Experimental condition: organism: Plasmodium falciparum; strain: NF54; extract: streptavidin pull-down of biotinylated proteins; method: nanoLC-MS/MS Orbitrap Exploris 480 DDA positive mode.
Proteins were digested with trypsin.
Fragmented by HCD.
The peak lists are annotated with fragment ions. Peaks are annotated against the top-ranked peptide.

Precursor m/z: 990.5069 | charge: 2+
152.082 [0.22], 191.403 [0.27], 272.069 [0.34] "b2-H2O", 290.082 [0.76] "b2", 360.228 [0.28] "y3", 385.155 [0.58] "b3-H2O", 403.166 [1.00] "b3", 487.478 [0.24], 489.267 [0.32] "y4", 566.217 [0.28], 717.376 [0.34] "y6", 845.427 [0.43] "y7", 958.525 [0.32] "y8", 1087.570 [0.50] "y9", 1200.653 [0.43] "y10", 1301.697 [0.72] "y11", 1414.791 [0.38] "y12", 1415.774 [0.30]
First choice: EC[+57.0215]LYLTIELQDIENVK
Posterior probability: 99%
Backbone bonds with an ion: 11 of 15
Neutral mass: 1978.999 Da